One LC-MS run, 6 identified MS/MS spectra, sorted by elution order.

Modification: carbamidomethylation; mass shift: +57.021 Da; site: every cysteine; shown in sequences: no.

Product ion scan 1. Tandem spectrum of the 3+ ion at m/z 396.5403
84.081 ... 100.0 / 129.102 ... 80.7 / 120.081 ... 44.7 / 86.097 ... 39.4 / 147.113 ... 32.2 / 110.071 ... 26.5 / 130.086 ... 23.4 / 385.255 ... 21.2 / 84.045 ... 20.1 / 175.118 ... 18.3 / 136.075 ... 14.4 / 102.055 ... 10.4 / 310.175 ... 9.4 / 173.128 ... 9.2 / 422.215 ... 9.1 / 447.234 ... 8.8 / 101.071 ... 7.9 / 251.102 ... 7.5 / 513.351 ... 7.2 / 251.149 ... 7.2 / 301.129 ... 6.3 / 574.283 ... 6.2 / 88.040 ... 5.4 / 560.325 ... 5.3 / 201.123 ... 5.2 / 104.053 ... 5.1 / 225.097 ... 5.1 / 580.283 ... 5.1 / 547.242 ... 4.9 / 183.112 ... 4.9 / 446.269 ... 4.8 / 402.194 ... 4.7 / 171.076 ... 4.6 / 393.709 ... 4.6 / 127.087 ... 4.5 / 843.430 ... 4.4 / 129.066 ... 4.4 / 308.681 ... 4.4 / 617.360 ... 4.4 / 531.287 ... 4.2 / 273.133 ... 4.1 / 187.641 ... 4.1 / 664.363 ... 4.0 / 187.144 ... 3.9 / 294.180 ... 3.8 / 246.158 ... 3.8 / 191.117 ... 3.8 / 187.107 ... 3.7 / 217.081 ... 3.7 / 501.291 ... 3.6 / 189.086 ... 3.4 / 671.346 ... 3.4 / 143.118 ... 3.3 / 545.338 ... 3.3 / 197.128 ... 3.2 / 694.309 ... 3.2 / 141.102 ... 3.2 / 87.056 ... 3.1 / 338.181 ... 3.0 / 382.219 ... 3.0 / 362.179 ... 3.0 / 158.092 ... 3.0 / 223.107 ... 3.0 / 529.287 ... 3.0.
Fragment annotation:
* 147.113 = y1+
* 310.175 = y2+
* 447.234 = y3+
* 560.325 = y4+
* 393.709 = y6++
* 843.430 = y7+
* 422.215 = y7++
* 402.194 = b4+
* 129.102 = y1-H2O+
* 130.086 = y1-NH3+
* 671.346 = y5-H2O+
* 84.045 = imm(E-H2O)
* 84.081 = imm(K-NH3)
* 86.097 = imm(L/I)
* 88.040 = imm(D)
* 102.055 = imm(E)
* 110.071 = imm(H)
* 136.075 = imm(Y)
Best candidate: KTDGPELHYK
How sure: near certain
Modifications: none; Theoretical neutral mass: 1186.5982 Da; Bond coverage: 6 of 9; Source protein: AMP deaminase 2 (MEDL_34808, A0A8S3SWV5); Neutral mass: 1186.599 Da

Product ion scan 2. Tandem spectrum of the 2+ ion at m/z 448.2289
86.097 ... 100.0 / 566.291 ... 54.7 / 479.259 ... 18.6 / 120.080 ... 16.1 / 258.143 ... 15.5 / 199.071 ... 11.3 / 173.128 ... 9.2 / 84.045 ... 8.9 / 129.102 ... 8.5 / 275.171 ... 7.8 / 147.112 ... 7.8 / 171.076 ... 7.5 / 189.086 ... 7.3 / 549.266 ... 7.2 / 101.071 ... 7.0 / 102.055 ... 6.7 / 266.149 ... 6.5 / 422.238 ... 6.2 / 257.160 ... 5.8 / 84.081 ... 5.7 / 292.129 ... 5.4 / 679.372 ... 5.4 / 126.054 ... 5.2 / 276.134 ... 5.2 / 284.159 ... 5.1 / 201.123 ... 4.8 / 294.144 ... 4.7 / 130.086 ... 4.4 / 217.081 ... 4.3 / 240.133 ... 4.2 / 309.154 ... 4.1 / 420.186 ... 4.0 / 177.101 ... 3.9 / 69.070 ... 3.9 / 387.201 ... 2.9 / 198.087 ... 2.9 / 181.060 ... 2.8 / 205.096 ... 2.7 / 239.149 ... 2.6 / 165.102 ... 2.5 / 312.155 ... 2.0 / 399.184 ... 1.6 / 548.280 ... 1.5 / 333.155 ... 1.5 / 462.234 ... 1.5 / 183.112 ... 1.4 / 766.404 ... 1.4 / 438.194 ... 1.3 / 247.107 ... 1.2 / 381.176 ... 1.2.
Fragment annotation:
* 147.112 = y1+
* 275.171 = y2+
* 422.238 = y3+
* 479.259 = y4+
* 240.133 = y4++
* 566.291 = y5+
* 679.372 = y6+
* 766.404 = y7+
* 217.081 = b2+
* 129.102 = y1-H2O+
* 130.086 = y1-NH3+
* 257.160 = y2-H2O+
* 258.143 = y2-NH3+
* 462.234 = y4-NH3+
* 548.280 = y5-H2O+
* 549.266 = y5-NH3+
* 199.071 = b2-H2O+
* 312.155 = b3-H2O+
* 399.184 = b4-H2O+
* 102.055 = a1+
* 189.086 = a2+
* 173.128 = int SI-CO
* 177.101 = int GF-CO
* 183.112 = int SI-H2O
* 201.123 = int SI
* 205.096 = int GF
* 276.134 = int FQ
* 292.129 = int SGF
* 333.155 = int GFQ
* 420.186 = int SGFQ
* 84.045 = imm(E-H2O)
* 84.081 = imm(K-NH3)
* 86.097 = imm(L/I)
* 101.071 = imm(Q)
* 120.080 = imm(F)
Best candidate: ESISGFQK
How sure: near certain
Modifications: none; Theoretical neutral mass: 894.4447 Da; Bond coverage: 7 of 7; Neutral mass: 894.443 Da

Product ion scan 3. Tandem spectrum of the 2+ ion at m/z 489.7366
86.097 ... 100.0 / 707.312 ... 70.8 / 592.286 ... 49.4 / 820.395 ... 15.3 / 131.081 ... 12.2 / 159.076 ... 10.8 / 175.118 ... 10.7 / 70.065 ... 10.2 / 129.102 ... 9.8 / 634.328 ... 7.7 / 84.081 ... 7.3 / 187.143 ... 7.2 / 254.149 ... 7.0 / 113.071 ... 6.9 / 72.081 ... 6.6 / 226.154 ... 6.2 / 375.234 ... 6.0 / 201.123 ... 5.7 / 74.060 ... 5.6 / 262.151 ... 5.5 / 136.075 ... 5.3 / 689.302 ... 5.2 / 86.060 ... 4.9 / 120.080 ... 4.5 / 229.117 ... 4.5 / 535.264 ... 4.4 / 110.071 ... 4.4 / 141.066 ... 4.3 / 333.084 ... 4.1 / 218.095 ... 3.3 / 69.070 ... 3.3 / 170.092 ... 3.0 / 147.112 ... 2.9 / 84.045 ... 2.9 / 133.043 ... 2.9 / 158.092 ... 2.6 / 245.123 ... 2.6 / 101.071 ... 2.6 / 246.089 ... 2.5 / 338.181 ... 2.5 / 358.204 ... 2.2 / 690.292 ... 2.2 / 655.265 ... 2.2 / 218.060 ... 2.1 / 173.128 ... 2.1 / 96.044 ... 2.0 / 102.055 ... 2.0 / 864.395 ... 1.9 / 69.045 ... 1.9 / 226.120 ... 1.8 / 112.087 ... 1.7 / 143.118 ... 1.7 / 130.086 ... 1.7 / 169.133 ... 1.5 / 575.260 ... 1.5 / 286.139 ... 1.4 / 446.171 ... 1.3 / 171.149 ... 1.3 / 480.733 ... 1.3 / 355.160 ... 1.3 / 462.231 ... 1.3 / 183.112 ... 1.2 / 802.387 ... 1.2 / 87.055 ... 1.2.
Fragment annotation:
* 175.118 = y1+
* 262.151 = y2+
* 375.234 = y3+
* 535.264 = y4+
* 592.286 = y5+
* 707.312 = y6+
* 820.395 = y7+
* 159.076 = b2+
* 158.092 = y1-NH3+
* 245.123 = y2-NH3+
* 358.204 = y3-NH3+
* 575.260 = y5-NH3+
* 689.302 = y6-H2O+
* 690.292 = y6-NH3+
* 802.387 = y7-H2O+
* 141.066 = b2-H2O+
* 254.149 = b3-H2O+
* 131.081 = a2+
* 480.733 = prec-H2O++
* 173.128 = int LS-CO
* 183.112 = int LS-H2O
* 201.123 = int LS
* 218.060 = int GC
* 229.117 = int ID
* 286.139 = int IDG
* 333.084 = int DGC
* 446.171 = int IDGC
* 74.060 = imm(T)
* 86.097 = imm(L/I)
* 112.087 = imm(R-NH3)
* 133.043 = imm(C(cam))
Best candidate: GTIDGCLSR
How sure: near certain
Modifications: only the fixed ones; Theoretical neutral mass: 977.4600 Da; Bond coverage: 7 of 8; Source protein: ATPeF0D (MEDL_6716, A0A8S3Q7P2); Neutral mass: 977.459 Da

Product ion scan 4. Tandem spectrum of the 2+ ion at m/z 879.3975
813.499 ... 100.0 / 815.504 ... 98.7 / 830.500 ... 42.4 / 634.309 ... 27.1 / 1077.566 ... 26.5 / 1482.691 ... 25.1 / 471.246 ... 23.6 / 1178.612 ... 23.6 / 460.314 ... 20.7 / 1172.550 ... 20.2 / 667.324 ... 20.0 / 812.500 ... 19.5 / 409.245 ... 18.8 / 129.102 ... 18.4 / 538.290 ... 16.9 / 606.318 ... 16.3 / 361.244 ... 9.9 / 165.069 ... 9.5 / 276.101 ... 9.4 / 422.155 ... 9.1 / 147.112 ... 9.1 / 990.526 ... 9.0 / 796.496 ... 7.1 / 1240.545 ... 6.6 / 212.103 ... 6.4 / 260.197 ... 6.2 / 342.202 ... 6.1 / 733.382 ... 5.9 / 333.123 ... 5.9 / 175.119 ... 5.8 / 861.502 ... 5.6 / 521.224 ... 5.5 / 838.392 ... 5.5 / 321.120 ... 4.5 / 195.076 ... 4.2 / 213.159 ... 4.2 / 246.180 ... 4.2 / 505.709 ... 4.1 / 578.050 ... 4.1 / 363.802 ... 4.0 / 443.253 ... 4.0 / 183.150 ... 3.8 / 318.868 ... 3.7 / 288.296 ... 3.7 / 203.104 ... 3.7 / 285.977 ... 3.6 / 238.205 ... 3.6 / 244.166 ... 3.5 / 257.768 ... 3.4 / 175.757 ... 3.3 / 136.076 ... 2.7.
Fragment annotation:
* 147.112 = y1+
* 260.197 = y2+
* 361.244 = y3+
* 460.314 = y4+
* 830.500 = y8+
* 990.526 = y9+
* 1077.566 = y10+
* 1178.612 = y11+
* 1482.691 = y14+
* 276.101 = b2+
* 333.123 = b3+
* 129.102 = y1-H2O+
* 812.500 = y8-H2O+
* 212.103 = b2-CH4SO+
Best candidate: M[Oxidation]QGSCTSCPSSVVTLK
How sure: near certain
Modifications: oxidation on M1; Theoretical neutral mass: 1756.7794 Da; Bond coverage: 10 of 15; Neutral mass: 1756.780 Da

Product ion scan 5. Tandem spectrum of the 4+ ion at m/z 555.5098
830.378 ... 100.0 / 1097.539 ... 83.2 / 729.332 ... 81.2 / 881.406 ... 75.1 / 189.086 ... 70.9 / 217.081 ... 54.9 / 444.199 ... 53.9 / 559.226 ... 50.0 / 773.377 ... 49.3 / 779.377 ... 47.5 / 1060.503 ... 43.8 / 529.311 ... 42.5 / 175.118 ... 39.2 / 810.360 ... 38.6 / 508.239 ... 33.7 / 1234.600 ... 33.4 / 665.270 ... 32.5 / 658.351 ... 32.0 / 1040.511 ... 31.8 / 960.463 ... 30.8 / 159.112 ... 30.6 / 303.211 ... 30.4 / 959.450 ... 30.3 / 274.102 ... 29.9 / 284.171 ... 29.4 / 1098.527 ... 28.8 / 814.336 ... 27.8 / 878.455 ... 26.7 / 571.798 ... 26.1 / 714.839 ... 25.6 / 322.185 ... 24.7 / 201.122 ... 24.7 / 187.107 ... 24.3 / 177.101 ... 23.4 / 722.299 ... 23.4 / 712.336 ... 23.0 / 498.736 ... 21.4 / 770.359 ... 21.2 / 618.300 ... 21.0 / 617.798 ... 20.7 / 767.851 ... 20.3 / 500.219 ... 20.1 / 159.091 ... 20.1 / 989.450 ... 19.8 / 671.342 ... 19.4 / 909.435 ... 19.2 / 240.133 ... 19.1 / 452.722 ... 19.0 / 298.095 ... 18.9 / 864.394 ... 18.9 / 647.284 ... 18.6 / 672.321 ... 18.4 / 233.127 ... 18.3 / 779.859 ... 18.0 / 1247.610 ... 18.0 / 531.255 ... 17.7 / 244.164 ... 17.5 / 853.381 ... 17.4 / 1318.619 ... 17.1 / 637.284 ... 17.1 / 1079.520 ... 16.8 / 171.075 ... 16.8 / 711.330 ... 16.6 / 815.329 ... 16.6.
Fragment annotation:
* 284.171 = y2+
* 444.199 = y3+
* 559.226 = y4+
* 672.321 = y5+
* 729.332 = y6+
* 830.378 = y7+
* 1040.511 = y9+
* 1097.539 = y10+
* 1234.600 = y11+
* 617.798 = y11++
* 714.839 = y13++
* 881.406 = y16++
* 989.450 = y18++
* 711.330 = y6-H2O+
* 1079.520 = y10-H2O+
* 770.359 = y14-H2O++
* 274.102 = int SEG
* 618.300 = y11++ isotope
Best candidate: AGISEGFEGHHGPITGIDCHK
How sure: very likely
Modifications: only the fixed ones; Theoretical neutral mass: 2218.0226 Da; Bond coverage: 12 of 20; Neutral mass: 2218.010 Da

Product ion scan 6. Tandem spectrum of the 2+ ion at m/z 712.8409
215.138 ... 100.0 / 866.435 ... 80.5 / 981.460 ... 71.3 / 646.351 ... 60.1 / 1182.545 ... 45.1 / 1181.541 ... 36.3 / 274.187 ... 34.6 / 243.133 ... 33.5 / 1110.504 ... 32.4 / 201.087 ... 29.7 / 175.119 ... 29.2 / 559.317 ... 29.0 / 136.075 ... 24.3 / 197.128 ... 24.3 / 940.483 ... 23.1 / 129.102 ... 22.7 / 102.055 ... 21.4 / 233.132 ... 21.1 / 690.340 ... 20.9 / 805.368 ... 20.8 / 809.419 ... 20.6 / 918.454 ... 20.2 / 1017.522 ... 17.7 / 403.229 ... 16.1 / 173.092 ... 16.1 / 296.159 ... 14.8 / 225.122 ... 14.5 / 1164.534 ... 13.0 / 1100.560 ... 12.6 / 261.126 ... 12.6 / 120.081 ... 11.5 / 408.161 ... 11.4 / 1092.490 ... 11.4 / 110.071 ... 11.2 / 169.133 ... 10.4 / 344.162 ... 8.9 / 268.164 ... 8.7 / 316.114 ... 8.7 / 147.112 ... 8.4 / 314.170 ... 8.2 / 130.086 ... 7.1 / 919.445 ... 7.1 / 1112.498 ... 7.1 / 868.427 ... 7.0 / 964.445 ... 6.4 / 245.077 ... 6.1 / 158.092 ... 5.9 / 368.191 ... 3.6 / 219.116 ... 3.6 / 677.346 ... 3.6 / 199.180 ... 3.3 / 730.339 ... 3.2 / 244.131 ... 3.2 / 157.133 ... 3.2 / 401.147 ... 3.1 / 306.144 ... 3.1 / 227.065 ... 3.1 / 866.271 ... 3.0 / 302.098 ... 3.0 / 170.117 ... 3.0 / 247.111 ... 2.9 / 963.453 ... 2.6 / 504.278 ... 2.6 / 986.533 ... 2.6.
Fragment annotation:
* 175.119 = y1+
* 403.229 = y3+
* 504.278 = y4+
* 690.340 = y6+
* 805.368 = y7+
* 918.454 = y8+
* 1017.522 = y9+
* 261.126 = b2+
* 408.161 = b3+
* 158.092 = y1-NH3+
* 1100.560 = y10-CH4SO+
* 197.128 = b2-CH4SO+
* 344.162 = b3-CH4SO+
* 233.132 = a2+
* 102.055 = imm(E)
Best candidate: M[Oxidation]IM[Oxidation]VLDGETVER
How sure: near certain
Modifications: oxidation on M1 and oxidation on M3; Theoretical neutral mass: 1423.6687 Da; Bond coverage: 8 of 11; Neutral mass: 1423.667 Da
Probable second peptide in the scan: ELAEDGYSGVEVR [z=2] - b2+ 243.133, y2+ 274.187, b3+ 314.170, y5+ 559.317, y6+ 646.351, y7+ 809.419, y8+ 866.435, y9+ 981.460, y10+ 1110.504, y11+ 1181.541

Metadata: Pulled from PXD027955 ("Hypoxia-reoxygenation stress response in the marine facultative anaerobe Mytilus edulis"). Material from Mytilus edulis was analysed. Conditions of this sample: material: digestive gland mitochondria; extract: phosphoprotein enrichment; treatment: hypoxia-reoxygenation (10 min anoxia, 15 min reoxygenation). For digestion, trypsin was used. The instrument used was Q Exactive.